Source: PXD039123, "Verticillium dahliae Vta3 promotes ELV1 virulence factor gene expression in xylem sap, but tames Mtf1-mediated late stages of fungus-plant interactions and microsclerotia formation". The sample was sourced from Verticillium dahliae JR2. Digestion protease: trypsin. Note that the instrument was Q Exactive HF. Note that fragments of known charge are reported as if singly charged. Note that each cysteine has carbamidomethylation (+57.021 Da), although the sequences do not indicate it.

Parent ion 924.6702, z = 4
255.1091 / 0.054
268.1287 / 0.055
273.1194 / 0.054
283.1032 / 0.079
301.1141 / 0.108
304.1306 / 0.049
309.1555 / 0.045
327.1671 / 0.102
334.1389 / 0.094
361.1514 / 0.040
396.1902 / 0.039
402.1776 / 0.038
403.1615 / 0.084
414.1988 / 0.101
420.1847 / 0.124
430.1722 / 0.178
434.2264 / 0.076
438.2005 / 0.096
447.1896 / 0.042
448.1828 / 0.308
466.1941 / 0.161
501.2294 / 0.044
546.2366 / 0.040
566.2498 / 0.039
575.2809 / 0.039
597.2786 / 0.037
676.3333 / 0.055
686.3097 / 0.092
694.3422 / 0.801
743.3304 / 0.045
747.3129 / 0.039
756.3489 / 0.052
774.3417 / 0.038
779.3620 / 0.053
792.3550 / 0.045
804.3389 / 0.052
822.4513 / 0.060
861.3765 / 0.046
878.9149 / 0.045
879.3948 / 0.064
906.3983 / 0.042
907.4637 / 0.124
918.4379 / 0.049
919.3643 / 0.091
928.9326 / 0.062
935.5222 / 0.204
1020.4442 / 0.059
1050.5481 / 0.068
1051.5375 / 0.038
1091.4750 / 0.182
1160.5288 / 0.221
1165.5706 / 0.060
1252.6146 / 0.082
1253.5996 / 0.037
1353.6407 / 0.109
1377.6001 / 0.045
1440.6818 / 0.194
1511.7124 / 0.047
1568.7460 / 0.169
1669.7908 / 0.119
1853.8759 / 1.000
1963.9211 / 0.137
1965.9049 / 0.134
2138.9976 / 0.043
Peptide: SGSSFPTQSSGQGYNASAQPSTGASTSDDLKPYGETK, probability 99%
Formula: C154H235N43O63
Error: +0.3 ppm
Share of listed intensity explained: 66%
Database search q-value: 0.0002
Residues whose order the peaks leave open: S1-F5, P6-Q8, S10-Q19, L30-K31, G34-K37
Ions assigned: 1853.8759: y_18, 694.3422: y_6, 448.1828: b_5-H2O, 935.5222: y_8, 1440.6818: y_13, 1568.7460: y_15, 466.1941: b_5, 1963.9211: y_19-H2O, 1669.7908: y_16, 1353.6407: y_12, 301.1141: b_4-H2O, 327.1671: internal PTQ, 414.1988: internal PTQS, 438.2005: a_5, 1252.6146: y_11, 434.2264: y_4, 1050.5481: y_9, 879.3948: b_9, 1165.5706: y_10, 676.3333: y_6-H2O, 273.1194: internal SGQ, 255.1091: internal SGQ-H2O, 918.4379: y_18-H2O(2+), 1511.7124: y_14, 861.3765: b_9-H2O, 309.1555: internal PTQ-H2O, 878.9149: y_17(2+), 792.3550: b_8, 501.2294: internal PTQSS, 447.1896: internal PYGE, 774.3417: b_8-H2O, 597.2786: y_5